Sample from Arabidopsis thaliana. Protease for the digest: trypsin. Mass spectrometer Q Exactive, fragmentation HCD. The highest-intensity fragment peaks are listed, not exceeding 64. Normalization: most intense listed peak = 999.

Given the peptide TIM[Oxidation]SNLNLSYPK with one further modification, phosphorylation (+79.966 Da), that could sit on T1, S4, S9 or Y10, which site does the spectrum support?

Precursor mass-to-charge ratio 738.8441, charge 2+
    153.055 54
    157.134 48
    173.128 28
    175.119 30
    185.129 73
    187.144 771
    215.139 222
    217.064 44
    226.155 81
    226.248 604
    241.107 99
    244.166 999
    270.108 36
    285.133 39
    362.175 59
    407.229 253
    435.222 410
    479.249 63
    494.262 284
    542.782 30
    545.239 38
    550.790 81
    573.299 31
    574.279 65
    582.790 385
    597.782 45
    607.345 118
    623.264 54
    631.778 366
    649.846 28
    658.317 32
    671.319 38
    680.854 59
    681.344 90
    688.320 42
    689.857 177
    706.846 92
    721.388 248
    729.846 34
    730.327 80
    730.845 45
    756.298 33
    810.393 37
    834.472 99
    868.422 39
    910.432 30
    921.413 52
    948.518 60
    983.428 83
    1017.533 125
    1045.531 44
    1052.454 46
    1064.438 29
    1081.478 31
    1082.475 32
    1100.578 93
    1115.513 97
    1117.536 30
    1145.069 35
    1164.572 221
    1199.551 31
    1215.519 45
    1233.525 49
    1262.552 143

The peptide is TIM[Oxidation]S[Phospho]NLNLSYPK, with the modification on S4. Take b2 at 215.139, y10²⁺ at 631.778 and y10 at 1262.552: this evidence fits S4 and not T1. y4 at 494.262, y5 at 607.345 and y6 at 721.388: consistent with S4, not with S9. The signal assigned to y3 at 407.229, y4 at 494.262 and y6 at 721.388 is compatible with S4 and not with Y10.

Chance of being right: 0.99
Fragment assignments: a2 (187.14) | b2 (215.14) | y2-H2O (226.16) | y2 (244.17) | b3 (362.18) | y3 (407.23) | y4 (494.26) | b5-H3PO4 (545.24) | y10-H3PO4²⁺ (582.79) | y5 (607.35) | y10-NH3²⁺ (623.26) | y10²⁺ (631.78) | b6-H3PO4 (658.32) | y11²⁺ (688.32) | prec-H3PO4²⁺ (689.86) | prec-CH4SO²⁺ (706.85) | y6 (721.39) | prec-NH3²⁺ (730.33) | b6 (756.30) | y7 (834.47) | y8 (948.52) | b8 (983.43) | y9-H3PO4 (1017.53) | b9-H2O (1052.45) | y9 (1115.51) | y10-H3PO4 (1164.57) | b10-H2O (1215.52) | b10 (1233.53) | y10 (1262.55)